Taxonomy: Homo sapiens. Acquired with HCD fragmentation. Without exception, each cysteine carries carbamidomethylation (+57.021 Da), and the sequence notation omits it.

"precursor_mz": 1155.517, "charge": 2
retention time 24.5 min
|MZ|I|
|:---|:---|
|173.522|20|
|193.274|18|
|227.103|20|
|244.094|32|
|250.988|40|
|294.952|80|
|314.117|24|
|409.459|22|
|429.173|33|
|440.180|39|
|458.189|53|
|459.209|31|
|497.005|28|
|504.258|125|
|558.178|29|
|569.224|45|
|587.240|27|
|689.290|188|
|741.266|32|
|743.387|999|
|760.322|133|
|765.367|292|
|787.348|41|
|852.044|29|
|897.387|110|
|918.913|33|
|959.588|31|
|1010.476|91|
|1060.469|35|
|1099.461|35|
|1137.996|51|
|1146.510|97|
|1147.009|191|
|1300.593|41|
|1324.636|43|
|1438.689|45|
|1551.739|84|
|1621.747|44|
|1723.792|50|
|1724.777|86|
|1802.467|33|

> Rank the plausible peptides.
(+42.01)-AENTEGDLNSNLLHAPYHTGD (near certain)

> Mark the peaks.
{"429.173": "y4", "440.180": "b4-H2O", "458.189": "b4", "569.224": "b5-H2O", "587.240": "b5", "689.290": "y6", "741.266": "b7-H2O", "760.322": "y7", "897.387": "y8", "1010.476": "y9", "1060.469": "b19++", "1146.510": "precursor-H2O++", "1147.009": "precursor-NH3++", "1324.636": "y12", "1438.689": "y13", "1551.739": "y14", "1621.747": "b15", "1723.792": "y16"}

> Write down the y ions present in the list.
y4, y6, y7, y8, y9, y12, y13, y14 and y16.

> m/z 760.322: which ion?
The signal at m/z 760.322 corresponds to y7, namely the last 7 residues (APYHTGD), charge 1+.

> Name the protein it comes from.
Glucose 1,6-bisphosphate synthase (PGM2L1, Q6PCE3), residues 2 to 22.

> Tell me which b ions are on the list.
b4, b5, b15 and b19.